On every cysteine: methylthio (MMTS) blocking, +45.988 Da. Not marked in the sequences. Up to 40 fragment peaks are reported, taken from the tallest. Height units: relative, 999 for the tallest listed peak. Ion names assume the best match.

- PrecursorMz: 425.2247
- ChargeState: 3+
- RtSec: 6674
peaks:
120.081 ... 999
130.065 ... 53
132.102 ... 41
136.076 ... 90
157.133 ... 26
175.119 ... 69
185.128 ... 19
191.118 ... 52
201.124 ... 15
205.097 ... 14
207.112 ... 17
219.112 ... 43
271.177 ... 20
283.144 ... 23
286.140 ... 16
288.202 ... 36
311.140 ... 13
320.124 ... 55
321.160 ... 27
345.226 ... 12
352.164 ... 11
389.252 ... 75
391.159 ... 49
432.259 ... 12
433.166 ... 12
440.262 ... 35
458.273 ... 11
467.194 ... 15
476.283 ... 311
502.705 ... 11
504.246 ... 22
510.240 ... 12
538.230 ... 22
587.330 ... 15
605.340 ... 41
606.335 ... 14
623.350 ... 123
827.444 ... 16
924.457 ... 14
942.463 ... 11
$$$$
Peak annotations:
120.08: immonium F
157.13: internal-AL-CO
175.12: y1
185.13: internal-AL
191.12: a2
205.10: internal-GF
219.11: b2
271.18: y2-NH3
286.14: internal-LDG
288.20: y2
320.12: internal-DGF
352.16: internal-GFF
389.25: y3
458.27: y4-H2O
467.19: internal-DGFF
476.28: y4
504.25: b5
605.34: y5-H2O
623.35: y5
827.44: y7
924.46: y8-H2O
942.46: y8
Rank 1: FALDGFFSTIR
Conf.: 0.99
Could also be: n/a
Modifications: none; Calculated mass: 1272.6503 Da; Intensity explained: 81%; Bonds covered: 9 of 10; Neutral mass: 1272.652 Da; Residues the ladder does not order: F1-A2

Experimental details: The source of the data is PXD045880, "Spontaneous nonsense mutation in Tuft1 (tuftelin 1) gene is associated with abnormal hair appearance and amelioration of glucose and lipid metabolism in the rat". The sample was sourced from Rattus norvegicus. Sample conditions: strain: BXH6 recombinant inbred; material: liver; genotype: wild type. Protease for the digest: trypsin. Which instrument and fragmentation? Orbitrap Exploris 480 and HCD.